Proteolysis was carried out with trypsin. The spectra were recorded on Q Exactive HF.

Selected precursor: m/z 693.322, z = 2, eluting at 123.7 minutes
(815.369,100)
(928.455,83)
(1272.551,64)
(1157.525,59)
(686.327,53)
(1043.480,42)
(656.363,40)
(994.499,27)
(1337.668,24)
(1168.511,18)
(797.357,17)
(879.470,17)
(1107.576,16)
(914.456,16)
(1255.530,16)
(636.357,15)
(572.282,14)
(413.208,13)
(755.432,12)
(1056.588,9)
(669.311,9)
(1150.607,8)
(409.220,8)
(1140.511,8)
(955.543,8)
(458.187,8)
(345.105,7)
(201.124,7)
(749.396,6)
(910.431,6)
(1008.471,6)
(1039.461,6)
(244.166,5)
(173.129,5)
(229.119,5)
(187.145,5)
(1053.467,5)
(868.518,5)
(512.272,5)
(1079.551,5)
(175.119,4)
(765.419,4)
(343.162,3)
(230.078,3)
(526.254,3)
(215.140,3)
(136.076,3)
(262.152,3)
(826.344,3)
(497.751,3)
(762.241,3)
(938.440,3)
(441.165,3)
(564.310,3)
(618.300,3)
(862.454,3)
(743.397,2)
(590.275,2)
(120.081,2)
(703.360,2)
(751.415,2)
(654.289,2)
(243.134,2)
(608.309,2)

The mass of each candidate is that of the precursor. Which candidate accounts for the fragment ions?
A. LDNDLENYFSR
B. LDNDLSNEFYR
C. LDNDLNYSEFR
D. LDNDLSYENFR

(A)

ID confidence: 99%
Peaks accounted for: y6 (815.369), y7 (928.455), y10 (1272.551), y9 (1157.525), y5 (686.327), y8 (1043.480), y6-H2O (797.357), y10-NH3 (1255.530), y4 (572.282), y3 (409.220), b4 (458.187), int DND (345.105), a2 (201.124), b2 (229.119), y1 (175.119), b3 (343.162), int DN (230.078), int LE-CO (215.140), imm Y (136.076), y2 (262.152), b4-NH3 (441.165), imm F (120.081), int LE (243.134)
Further peaks fit a co-eluting peptide: VHSPSGALEEC[Carbamidomethyl]YVTEIDQDKYAVR, charge 4, m/z 692.33; its peaks: b8 (749.396), y6 (751.415), y7 (879.470), y8 (994.499), y9 (1107.576), y11 (1337.668)